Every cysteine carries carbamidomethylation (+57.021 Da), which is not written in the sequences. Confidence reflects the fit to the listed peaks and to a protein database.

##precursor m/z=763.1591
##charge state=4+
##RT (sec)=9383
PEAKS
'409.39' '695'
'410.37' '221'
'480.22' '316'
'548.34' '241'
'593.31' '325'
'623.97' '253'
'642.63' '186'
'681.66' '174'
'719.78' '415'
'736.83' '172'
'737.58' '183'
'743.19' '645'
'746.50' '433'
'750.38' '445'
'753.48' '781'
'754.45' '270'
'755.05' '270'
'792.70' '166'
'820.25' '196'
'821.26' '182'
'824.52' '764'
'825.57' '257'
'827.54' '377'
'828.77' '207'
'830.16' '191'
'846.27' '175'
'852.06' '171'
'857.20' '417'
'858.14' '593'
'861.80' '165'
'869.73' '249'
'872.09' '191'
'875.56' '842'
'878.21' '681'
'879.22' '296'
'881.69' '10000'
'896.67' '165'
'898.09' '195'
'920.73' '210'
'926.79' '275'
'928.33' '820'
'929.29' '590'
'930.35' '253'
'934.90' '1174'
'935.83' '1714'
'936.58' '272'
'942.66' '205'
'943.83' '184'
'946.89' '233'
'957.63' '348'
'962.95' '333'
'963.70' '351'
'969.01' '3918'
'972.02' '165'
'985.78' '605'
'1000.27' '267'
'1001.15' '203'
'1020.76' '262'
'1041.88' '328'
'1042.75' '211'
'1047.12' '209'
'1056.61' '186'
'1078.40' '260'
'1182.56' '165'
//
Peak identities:
- 935.83: b26(3+) or y26-NH3(3+)
- 934.90: b17(2+)
- 875.56: b25-H2O(3+) or b25-NH3(3+)
- 928.33: y17(2+)
- 753.48: y6
- 824.52: y7
- 409.39: y3
- 878.21: b16(2+)
- 593.31: y5
- 480.22: y4
- 754.45: y6 iso1
- 1020.76: b19(2+)
- 825.57: y7 iso1
- 410.37: y3 iso1
Proposed peptide: NNKPVNTSILNPLVHLLGDDAACIAYVK, 99%
Error: +0.2 ppm
Intensity explained: 25%
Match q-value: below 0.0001
Residues the ladder does not order: N1-N11, P12-L16, G18-D19, D20-A21, Y26-K28

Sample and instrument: Organism of origin: Magallana gigas. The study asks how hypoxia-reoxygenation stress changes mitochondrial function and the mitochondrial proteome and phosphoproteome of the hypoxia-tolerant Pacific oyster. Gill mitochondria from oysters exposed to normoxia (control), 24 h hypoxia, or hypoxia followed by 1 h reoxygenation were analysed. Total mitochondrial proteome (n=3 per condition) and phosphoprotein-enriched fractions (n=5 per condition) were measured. Conditions of this sample: material: gill mitochondria; extract: phosphoprotein-enriched mitochondrial proteins. Cleavage enzyme: trypsin. The fragmentation method was CID. MS2 resolution: low (0.5 m/z tolerance).